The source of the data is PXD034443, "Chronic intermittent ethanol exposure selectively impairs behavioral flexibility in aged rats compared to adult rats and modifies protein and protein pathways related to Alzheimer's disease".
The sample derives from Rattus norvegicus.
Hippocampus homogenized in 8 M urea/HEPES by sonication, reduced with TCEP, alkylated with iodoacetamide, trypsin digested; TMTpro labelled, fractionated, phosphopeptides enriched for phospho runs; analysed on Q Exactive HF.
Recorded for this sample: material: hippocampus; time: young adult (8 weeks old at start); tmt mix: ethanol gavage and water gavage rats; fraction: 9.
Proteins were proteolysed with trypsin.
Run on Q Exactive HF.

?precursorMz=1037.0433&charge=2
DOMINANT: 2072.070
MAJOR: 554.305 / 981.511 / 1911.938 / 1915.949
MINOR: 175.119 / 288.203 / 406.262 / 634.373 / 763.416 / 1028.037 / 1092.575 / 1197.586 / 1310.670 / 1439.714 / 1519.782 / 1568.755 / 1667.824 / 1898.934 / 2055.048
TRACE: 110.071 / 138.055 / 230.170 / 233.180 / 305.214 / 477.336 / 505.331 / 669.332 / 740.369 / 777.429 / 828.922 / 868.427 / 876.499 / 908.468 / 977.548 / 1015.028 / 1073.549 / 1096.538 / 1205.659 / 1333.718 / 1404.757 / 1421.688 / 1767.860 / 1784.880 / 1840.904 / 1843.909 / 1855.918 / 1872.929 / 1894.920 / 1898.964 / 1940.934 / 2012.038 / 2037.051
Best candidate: (tmtpro)-TVEELTDLQADHELR, probability 99%
Precursor error: +0.5 ppm
Intensity explained: 44%
Backbone bonds with an ion: 14 of 14
Taxon: Rattus norvegicus
Peak labels: 110.071 [imm(H)] | 175.119 [y1] | 288.203 [y2] | 305.214 [cleaved tag] | 406.262 [b1] | 477.336 [a2] | 505.331 [b2] | 554.305 [y4] | 634.373 [b3] | 669.332 [y5] | 740.369 [y6] | 763.416 [b4] | 828.922 [b12²⁺] | 868.427 [y7] | 876.499 [b5] | 977.548 [b6] | 981.511 [y8] | 1028.037 [parent-H2O²⁺] | 1092.575 [b7] | 1096.538 [y9] | 1197.586 [y10] | 1205.659 [b8] | 1310.670 [y11] | 1333.718 [b9] | 1404.757 [b10] | 1439.714 [y12] | 1519.782 [b11] | 1568.755 [y13] | 1667.824 [y14] | 1767.860 [b13-H2O] | 1898.964 [b14]